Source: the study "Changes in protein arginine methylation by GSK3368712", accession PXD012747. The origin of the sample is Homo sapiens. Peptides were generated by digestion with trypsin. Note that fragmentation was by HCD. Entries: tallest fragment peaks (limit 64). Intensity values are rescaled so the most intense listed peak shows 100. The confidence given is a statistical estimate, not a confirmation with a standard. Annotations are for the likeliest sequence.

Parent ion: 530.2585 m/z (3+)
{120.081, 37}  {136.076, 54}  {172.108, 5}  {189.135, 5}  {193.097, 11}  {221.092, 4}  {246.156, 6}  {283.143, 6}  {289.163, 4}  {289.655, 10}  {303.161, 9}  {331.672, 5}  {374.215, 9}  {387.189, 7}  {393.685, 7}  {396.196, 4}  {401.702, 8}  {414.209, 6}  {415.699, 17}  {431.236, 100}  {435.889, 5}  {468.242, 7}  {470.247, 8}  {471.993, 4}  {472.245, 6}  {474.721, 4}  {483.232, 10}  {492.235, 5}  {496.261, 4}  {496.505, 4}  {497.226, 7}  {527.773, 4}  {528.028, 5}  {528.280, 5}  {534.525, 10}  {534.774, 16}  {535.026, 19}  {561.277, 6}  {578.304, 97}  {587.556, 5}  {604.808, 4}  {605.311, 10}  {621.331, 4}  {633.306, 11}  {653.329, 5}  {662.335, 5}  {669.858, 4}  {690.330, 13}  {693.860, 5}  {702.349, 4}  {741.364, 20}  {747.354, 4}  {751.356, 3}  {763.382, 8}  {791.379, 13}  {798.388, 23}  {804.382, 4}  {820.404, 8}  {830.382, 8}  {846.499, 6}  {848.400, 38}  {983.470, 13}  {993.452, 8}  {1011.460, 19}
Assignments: 189.135 y(1) +R[+14.0157], 246.156 y(2) +G, 374.215 y(3) +Q, 431.236 y(4) +G, 578.304 y(5) +F, 289.655 y(5)²⁺, 741.364 y(6) +Y, 798.388 y(7) +G, 470.247 b(6), 633.306 b(7) +Y, 690.330 b(8) +G, 791.379 b(9) +T, 396.196 b(9)²⁺, 848.400 b(10) +G, 1011.460 b(11) +Y, 172.108 y(1)-NH3, 414.209 y(4)-NH3, 561.277 y(5)-NH3, 387.189 b(9)-H2O²⁺, 830.382 b(10)-H2O, 415.699 b(10)-H2O²⁺, 993.452 b(11)-H2O, 497.226 b(11)-H2O²⁺, 605.311 a(7), 662.335 a(8), 763.382 a(9), 820.404 a(10), 983.470 a(11), 193.097 int. YG-CO, 221.092 int. YG, 120.081 immonium F, 136.076 immonium Y
Top hit: GGGR[+14.0157]GAYGTGYFGQGR[+14.0157]
Certainty: fair, 75%
Precursor neutral mass: 1587.754 Da